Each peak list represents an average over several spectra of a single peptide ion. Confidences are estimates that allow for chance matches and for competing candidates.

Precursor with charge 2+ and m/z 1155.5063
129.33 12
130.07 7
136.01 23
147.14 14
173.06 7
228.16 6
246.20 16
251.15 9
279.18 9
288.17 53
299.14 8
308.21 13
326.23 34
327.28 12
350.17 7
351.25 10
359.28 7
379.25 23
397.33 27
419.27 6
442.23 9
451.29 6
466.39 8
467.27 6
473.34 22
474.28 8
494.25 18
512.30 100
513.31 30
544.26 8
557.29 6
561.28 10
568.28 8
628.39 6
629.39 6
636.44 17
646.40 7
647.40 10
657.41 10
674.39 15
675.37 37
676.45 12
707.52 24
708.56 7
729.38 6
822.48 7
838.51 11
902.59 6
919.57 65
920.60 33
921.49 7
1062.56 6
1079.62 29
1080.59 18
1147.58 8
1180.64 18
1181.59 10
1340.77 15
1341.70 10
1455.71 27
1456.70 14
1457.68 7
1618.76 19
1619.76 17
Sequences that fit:
  QLTADYYDC(+57.02)TC(+57.02)PDAYNIVK: 99%
Theoretical neutral mass: 2308.9980 Da
Matched intensity: 69%
Cleavages seen: 13 of 18
Order not shown by the fragments: Q1-Y6
Fragment assignments: 147.14: y1+, 246.20: y2+, 359.28: y3+, 473.34: y4+, 636.44: y5+, 707.52: y6+, 822.48: y7+, 919.57: y8+, 1079.62: y9+, 1180.64: y10+, 1340.77: y11+, 1455.71: y12+, 1618.76: y13+, 130.07: y1-NH3+, 228.16: y2-H2O+, 902.59: y8-NH3+, 1062.56: y9-NH3+, 326.23: b3-NH3+, 397.33: b4-NH3+, 512.30: b5-NH3+, 674.39: b6-H2O+, 675.37: b6-NH3+, 838.51: b7-NH3+, 136.01: imm(Y), 474.28: y4+ M+1, 513.31: b5-NH3+ M+1, 676.45: b6-NH3+ M+1, 708.56: y6+ M+1, 920.60: y8+ M+1, 1080.59: y9+ M+1, 1181.59: y10+ M+1, 1341.70: y11+ M+1, 1456.70: y12+ M+1, 1619.76: y13+ M+1

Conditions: Sample origin: Zea mays. Fragmentation technique: HCD. The fragment scans are low resolution (about ±0.5 m/z).